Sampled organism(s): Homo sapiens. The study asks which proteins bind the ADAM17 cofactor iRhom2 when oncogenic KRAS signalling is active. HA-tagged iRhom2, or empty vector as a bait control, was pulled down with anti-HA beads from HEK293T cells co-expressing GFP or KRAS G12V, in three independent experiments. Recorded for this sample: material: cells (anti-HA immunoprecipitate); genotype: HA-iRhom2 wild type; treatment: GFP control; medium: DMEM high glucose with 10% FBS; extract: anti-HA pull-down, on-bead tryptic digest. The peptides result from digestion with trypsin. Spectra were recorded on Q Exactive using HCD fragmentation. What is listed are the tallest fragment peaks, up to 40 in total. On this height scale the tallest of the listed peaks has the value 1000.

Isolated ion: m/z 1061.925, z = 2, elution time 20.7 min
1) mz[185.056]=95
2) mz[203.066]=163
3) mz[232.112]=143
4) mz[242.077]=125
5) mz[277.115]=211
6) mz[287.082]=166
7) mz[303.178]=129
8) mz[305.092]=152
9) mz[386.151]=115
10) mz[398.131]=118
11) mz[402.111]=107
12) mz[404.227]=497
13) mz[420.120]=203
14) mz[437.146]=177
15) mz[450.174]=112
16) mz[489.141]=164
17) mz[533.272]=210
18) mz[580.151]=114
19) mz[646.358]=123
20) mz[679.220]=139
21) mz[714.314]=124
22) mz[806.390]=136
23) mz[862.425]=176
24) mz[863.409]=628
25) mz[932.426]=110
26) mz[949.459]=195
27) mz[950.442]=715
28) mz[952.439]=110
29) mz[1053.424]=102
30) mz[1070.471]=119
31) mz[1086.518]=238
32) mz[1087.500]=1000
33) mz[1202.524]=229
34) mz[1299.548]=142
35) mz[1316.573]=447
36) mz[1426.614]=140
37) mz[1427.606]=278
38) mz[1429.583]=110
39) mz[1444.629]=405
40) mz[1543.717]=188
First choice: DSGC(+57.02)C(+57.02)VQNDHSGC(+57.02)IQ(+0.98)TQR, probability 0.98
Theoretical neutral mass: 2121.8262 Da | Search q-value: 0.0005 | Species: Homo sapiens
Matched peaks: 185.056 [b2-H2O] | 203.066 [b2] | 242.077 [b3-H2O] | 287.082 [int(SGC(+57.02)-H2O)] | 303.178 [y2] | 305.092 [int(SGC(+57.02))] | 402.111 [b4-H2O] | 404.227 [y3] | 420.120 [b4] | 533.272 [y4] | 580.151 [b5] | 646.358 [y5] | 679.220 [b6] | 714.314 [y12-NH3++] | 806.390 [y6] | 863.409 [y7] | 932.426 [y8-H2O] | 950.442 [y8] | 1053.424 [prec-NH3++] | 1070.471 [y9-NH3] | 1087.500 [y9] | 1202.524 [y10] | 1299.548 [y11-NH3] | 1316.573 [y11] | 1426.614 [y12-H2O] | 1427.606 [y12-NH3] | 1444.629 [y12] | 1543.717 [y13]